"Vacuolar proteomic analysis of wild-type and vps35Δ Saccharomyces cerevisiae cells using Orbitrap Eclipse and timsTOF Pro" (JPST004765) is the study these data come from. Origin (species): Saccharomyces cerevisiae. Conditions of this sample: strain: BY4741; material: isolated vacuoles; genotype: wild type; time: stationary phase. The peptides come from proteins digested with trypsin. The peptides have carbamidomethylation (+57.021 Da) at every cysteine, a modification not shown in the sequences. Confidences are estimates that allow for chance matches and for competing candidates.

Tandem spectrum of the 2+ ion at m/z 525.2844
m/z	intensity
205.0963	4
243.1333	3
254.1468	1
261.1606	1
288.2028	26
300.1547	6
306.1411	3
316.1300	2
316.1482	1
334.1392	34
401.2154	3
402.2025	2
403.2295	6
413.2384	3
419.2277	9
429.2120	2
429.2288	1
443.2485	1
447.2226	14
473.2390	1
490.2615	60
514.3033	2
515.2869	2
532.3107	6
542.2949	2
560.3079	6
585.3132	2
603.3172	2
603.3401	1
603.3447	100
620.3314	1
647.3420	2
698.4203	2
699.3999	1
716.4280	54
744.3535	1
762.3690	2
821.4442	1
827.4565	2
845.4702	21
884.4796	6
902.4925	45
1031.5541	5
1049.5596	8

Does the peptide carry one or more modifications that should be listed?
Nope.

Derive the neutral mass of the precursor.
From (m/z − 1.00728) × 2 we get 1048.554 Da.

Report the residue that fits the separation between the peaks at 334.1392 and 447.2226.
Taking the difference yields 113.0834, in agreement with leucine or isoleucine (L/I), residue mass 113.0841.

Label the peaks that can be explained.
205.0963 is b2, 243.1333 is int EL, 288.2028 is y2, 300.1547 is int GEL, 306.1411 is a3, 316.1300 is b3-H2O, 316.1482 is int LSD, 334.1392 is b3, 403.2295 is y3, 413.2384 is int GELL, 419.2277 is a4, 429.2120 is b4-H2O, 443.2485 is int ELLS, 447.2226 is b4, 473.2390 is y4-NH3, 490.2615 is y4, 532.3107 is a5, 542.2949 is b5-H2O, 560.3079 is b5, 603.3447 is y5, 647.3420 is b6, 698.4203 is y6-H2O, 699.3999 is y6-NH3, 716.4280 is y6, 744.3535 is b7-H2O, 762.3690 is b7, 827.4565 is y7-H2O, 845.4702 is y7, 884.4796 is y8-H2O, 902.4925 is y8, 1049.5596 is p

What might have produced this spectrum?
FGELLSDIR
Posterior probability: 99%

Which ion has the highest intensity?
Identity of m/z 603.3447: y5 - the last 5 residues (LSDIR), charge 1+.

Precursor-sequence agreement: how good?
Calculated m/z 525.2849 implies an error of -1.0 ppm.

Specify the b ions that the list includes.
b2, b3, b4, b5, b6 and b7.

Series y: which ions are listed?
y2, y3, y4, y5, y6, y7 and y8.